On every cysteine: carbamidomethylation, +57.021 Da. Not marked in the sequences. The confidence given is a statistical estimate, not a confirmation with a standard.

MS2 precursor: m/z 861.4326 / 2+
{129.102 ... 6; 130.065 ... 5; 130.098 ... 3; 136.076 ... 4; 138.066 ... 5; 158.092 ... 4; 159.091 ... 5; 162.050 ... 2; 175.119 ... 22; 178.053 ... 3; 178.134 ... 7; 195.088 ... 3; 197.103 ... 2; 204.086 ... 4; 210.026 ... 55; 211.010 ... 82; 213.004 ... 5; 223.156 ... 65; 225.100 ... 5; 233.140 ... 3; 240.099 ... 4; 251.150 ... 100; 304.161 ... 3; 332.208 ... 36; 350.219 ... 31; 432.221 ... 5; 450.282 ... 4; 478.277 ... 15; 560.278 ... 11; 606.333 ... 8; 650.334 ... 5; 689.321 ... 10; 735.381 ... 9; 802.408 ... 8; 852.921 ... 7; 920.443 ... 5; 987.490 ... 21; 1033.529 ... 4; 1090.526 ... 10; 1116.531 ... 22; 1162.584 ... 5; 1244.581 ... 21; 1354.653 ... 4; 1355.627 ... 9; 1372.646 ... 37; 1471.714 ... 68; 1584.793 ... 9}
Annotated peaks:
mz,ion
175.119,y1
304.161,y2
432.221,y3
560.278,y4
689.321,y5
802.408,y6
987.490,y8
1116.531,y9
1244.581,y10
1372.646,y11
1471.714,y12
1584.793,y13
251.150,b2
350.219,b3
478.277,b4
606.333,b5
735.381,b6
1162.584,b10
158.092,y1-NH3
1355.627,y11-NH3
233.140,b2-H2O
332.208,b3-H2O
223.156,a2
450.282,a4
852.921,precursor-NH3++
Peptide: HLVQQEGQLEQQER, probability 0.99
Formula: C71H116N24O26; Monoisotopic mass: 1720.8493 Da; Mass error: +0.8 ppm; Backbone bonds with an ion: 12 of 13; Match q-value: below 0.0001; Source protein: Involucrin (IVL, P07476); Location: 405-418; Taxon: Homo sapiens

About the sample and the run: Biological source: Homo sapiens. The sample: material: reconstructed human epidermis; treatment: phthalic anhydride (13C). Enzyme: trypsin. The experiment used Q Exactive HF as its mass spectrometer.